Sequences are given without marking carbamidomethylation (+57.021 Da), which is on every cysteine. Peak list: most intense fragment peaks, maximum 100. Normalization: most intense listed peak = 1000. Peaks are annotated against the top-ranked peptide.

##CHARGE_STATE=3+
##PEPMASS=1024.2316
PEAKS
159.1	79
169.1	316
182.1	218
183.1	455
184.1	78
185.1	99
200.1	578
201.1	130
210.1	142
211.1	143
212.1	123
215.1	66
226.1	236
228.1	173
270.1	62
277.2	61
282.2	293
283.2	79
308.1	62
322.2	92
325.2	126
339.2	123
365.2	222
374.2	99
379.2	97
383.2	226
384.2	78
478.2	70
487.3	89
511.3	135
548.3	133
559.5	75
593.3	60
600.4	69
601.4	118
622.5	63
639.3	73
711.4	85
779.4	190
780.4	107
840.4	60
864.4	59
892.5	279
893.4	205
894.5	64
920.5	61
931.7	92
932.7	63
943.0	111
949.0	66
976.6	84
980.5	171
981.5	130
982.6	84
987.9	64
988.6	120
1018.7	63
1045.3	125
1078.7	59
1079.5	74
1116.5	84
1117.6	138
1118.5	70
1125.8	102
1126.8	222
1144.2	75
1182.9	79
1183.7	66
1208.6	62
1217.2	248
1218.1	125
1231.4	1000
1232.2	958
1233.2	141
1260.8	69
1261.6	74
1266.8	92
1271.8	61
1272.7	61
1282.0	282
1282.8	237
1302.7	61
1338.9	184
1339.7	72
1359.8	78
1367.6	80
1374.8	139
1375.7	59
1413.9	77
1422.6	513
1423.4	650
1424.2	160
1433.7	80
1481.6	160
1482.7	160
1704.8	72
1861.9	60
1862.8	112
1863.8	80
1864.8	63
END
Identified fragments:
  511.3 y4
  639.3 y5 +Q
  980.5 y8 +PLM
  548.3 y9²⁺ +D
  1261.6 y10 +R(+10)
  1374.8 y11 +I
  1861.9 y16
  931.7 y16²⁺
  1182.9 y20²⁺
  1231.4 y21²⁺ +P
  1282.0 y22²⁺ +T
  1422.6 y25²⁺ +PAL
  228.1 b2 +QV
  1367.6 b13
  210.1 b2-H2O
  211.1 b2-NH3
  379.2 b4-NH3
  593.3 b6-NH3
  1271.8 b23-H2O²⁺
  200.1 a2
  325.2 y3 or b3
  159.1 imm W
  981.5 y8+i
  1375.7 y11+i
Leading candidate: QVPALTPLYLLSAAEEIR(+10)DPLMQWLGK(+8) - 99%
Modified residues: a heavy SILAC label on R18 and a heavy SILAC label on K27
Formula: C129[13C]12H226N28[15N]6O39S
Calculated monoisotopic mass: 3069.6692 Da
Precursor error: +1.2 ppm
From protein: Biotin--protein ligase (HLCS, P50747)
Location: 379-405
Precursor neutral mass: 3069.673 Da
Residues whose order the peaks leave open: Q1-V2, P3-L5, L8-L11, S12-A13, A14-E16, P20-M22, W24-K27

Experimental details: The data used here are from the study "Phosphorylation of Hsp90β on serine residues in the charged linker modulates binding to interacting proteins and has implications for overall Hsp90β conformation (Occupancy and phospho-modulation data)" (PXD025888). The analysed material came from Homo sapiens. The mass spectrometer used for acquisition was Orbitrap Fusion. Fragment masses are of low resolution, good to about 0.5 m/z.